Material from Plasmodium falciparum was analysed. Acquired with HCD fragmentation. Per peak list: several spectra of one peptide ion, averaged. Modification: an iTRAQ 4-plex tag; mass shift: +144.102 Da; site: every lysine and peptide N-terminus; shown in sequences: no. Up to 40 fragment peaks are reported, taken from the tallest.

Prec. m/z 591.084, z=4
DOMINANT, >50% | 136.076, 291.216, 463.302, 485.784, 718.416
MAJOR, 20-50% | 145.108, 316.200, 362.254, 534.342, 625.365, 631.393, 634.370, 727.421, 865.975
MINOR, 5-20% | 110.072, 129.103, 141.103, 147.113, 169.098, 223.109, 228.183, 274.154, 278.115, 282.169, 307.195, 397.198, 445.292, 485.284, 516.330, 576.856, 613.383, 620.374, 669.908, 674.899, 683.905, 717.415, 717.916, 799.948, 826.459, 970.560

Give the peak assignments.
291.216 [y(1)], 362.254 [y(2)], 463.302 [y(3)], 534.342 [y(4)], 631.393 [y(5)], 316.200 [y(5)²⁺], 282.169 [b(1)], 397.198 [b(2)], 970.560 [b(6)], 485.784 [b(6)²⁺], 634.370 [b(9)²⁺], 683.905 [b(10)²⁺], 727.421 [b(11)²⁺], 485.284 [b(11)³⁺], 865.975 [b(13)²⁺], 445.292 [y(3)-H2O], 516.330 [y(4)-H2O], 613.383 [y(5)-H2O], 307.195 [y(5)-H2O²⁺], 625.365 [b(9)-H2O²⁺], 674.899 [b(10)-H2O²⁺], 718.416 [b(11)-H2O²⁺], 799.948 [b(12)-H2O²⁺], 141.103 [int(PA-CO)], 169.098 [int(PA)], 278.115 [int(YN)], 110.072 [H immonium], 136.076 [Y immonium], 145.108 [cleaved tag]

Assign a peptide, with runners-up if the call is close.
- HDTSLKPISVSYNPATAK, probability 99%

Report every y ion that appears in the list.
y1, y2, y3, y4 and y5.

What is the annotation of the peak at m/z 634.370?
m/z 634.370 is identified as b(9)²⁺, representing the first 9 residues (HDTSLKPIS), charge 2+.

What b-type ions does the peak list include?
b1, b2, b6, b9, b10, b11 and b13.